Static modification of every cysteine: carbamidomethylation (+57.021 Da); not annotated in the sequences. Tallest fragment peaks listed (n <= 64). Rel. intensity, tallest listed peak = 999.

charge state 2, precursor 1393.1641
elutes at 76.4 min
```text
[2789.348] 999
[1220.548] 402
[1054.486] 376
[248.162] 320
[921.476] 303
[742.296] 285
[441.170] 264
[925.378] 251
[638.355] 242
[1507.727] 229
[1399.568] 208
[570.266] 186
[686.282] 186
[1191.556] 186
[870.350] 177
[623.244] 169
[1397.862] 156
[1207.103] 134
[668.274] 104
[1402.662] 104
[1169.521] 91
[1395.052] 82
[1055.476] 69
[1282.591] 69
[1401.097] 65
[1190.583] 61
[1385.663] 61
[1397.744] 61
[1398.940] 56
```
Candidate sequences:
#1 GTFYTDGQALDITNVSTFTDGYAVTK - 0.90
Modified residues: none
Chemical formula: C124H185N29O44
Monoisotopic mass: 2784.3130 Da
Explained intensity: 32%
From protein: RagB/SusD domain protein (Fjoh_1406, A5FK32)
Position in protein: 365-390
Taxon: Flavobacterium johnsoniae
Observed mass: 2784.314 Da
Order taken from the database: G1-T5, D6-G7, A9-L10, N14-D20, G21-V24, T25-K26
Interpreted peaks: 1054.49 b(10), 248.16 y(2), 742.30 b(7), 638.36 y(6), 570.27 b(5), 870.35 b(8), 1402.66 y(13), 1169.52 b(11), 1282.59 b(12), 1385.66 y(13)-NH3

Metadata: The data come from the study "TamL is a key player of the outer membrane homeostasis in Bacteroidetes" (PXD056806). Sample species: Flavobacterium johnsoniae. The sample: medium: CYE medium. Digest: trypsin. Instrument = timsTOF Pro.